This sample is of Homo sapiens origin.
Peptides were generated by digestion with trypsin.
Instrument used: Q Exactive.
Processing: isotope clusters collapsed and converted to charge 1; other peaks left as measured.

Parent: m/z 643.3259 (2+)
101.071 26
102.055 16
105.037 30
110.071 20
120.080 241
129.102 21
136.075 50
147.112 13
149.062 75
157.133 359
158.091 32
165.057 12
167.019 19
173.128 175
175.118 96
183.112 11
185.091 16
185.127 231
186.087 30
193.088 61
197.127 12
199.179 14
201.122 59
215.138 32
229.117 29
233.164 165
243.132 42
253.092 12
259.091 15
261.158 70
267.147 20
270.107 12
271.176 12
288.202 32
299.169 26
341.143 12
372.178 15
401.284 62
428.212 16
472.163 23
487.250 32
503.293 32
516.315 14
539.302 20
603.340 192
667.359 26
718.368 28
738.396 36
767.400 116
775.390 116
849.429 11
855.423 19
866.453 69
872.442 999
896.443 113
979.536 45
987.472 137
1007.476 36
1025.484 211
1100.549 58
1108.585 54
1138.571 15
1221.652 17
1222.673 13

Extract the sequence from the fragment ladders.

The uncharged mass of the precursor at m/z 643.3259 (2+) is 1284.637 Da.

y ions: C-terminus first, starting mass water plus a proton (19.018):
y1 175.118: +156.100 = R
y2 288.202: +113.084 = L/I
y4 503.293: +215.091 = perhaps N + T, or Q + S (order unknown)
y6 767.400: +264.107 = perhaps T + Y (order unknown)
y7 896.443: +129.043 = E
y8 1025.484: +129.041 = E
y9 1138.571: +113.087 = L/I
From: last y ion; to: whole peptide (MH+); difference: 147.07 = F

These singly charged ions give only part of the sequence: FLEE<gap 264.107><gap 215.091>LR. Read L as L or I.

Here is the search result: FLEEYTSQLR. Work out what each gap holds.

- YT: calculated 264.111, observed 264.107
- SQ: calculated 215.091, observed 215.091
Peptide mass: 1284.635 Da (calculated).

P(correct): 99%
Peak identities:
m/z 101.071: Imm-Q
m/z 102.055: Imm-E
m/z 120.080: Imm-F
m/z 136.075: Imm-Y
m/z 158.091: y1-NH3
m/z 175.118: y1
m/z 233.164: a2
m/z 261.158: b2
m/z 271.176: y2-NH3
m/z 288.202: y2
m/z 372.178: int. LEE
m/z 503.293: y4
m/z 767.400: y6
m/z 896.443: y7
m/z 1007.476: y8-H2O
m/z 1025.484: y8
m/z 1138.571: y9